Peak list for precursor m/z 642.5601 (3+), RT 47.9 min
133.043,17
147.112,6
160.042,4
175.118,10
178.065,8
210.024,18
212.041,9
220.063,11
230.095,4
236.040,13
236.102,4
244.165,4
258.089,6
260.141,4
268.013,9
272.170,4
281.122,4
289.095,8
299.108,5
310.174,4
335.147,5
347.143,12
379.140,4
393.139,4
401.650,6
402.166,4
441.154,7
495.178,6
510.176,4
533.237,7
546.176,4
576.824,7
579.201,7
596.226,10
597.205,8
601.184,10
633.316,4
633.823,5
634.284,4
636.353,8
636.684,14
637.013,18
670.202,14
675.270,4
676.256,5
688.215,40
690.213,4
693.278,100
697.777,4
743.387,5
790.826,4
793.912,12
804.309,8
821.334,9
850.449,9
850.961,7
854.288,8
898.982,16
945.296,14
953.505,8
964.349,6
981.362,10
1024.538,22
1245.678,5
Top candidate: (+42.01)-THC(+57.02)C(+57.02)SPC(+57.02)C(+57.02)QPTC(+57.02)C(+57.02)R
Match probability: 0.99
Other possibilities: nothing close
Elemental formula: C70H112N26O26S6
Calculated mass: 1924.6565 Da
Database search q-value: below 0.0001
Neutral mass: 1924.658 Da
Peaks accounted for: 133.04 imm. C(cam); 175.12 y1; 230.10 int PC(+57.02)-CO; 258.09 int PC(+57.02); 281.12 b2; 289.10 int C(+57.02)Q; 335.15 y2; 347.14 y5^2+; 393.14 b6^2+; 402.17 y6-H2O^2+; 441.15 b3; 495.18 y3; 546.18 int PC(+57.02)C(+57.02)Q; 579.20 y4-NH3; 596.23 y4; 601.18 b4; 670.20 b5-H2O; 675.27 y5-H2O; 676.26 y5-NH3; 688.22 b5; 693.28 y5; 804.31 y6-NH3; 821.33 y6; 945.30 b7; 964.35 y7-NH3; 981.36 y7

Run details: Species in the dataset: Homo sapiens and Mus musculus. Proteolytic enzyme: trypsin. What were the spectra measured on? Q Exactive.